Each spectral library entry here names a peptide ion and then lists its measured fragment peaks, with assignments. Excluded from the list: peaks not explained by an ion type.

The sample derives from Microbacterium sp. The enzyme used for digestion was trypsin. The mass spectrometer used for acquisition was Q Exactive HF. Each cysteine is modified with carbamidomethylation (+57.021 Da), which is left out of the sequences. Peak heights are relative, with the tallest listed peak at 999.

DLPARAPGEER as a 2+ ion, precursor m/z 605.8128
175.119	653	y1
201.123	510	a2
304.160	999	y2
483.244	143	y9-17^2
548.297	860	y10^2
587.281	163	y5
658.313	179	y6
907.459	238	b9
965.476	221	y9-17
Assignment confidence: secure, 99%

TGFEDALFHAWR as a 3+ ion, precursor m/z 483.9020
120.081	999	imm. F
131.081	111	a2
159.076	184	b2
175.119	296	y1
432.236	179	y3
569.292	308	y4
716.361	531	y5
829.447	106	y6
Assignment confidence: secure, 99%

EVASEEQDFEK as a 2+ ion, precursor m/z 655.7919
102.056	63	a1
129.102	51	y1-18
130.086	64	y1-17
131.082	94	internal AS-28
147.113	83	y1
159.077	59	internal AS
201.123	999	a2
211.109	153	b2-18
229.118	354	b2
276.156	88	y2
282.144	65	b3-18
423.223	88	y3
538.254	101	y4
649.276	61	y5-17
795.349	251	y6
924.396	87	y7
1011.423	384	y8
1082.459	580	y9
Assignment confidence: secure, 99%

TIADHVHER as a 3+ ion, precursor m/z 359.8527
84.045	47	imm. E-18
86.097	210	imm. L/I
110.072	232	imm. H
175.119	271	y1
187.144	999	a2
209.141	40	internal HV-28
215.141	45	b2
237.135	55	internal HV
253.094	43	internal DH
304.164	61	y2
324.132	248	internal ADH
339.178	172	y5^2
423.204	76	y3-18
432.212	152	y7^2
441.220	430	y3
540.286	238	y4
Assignment confidence: secure, 99%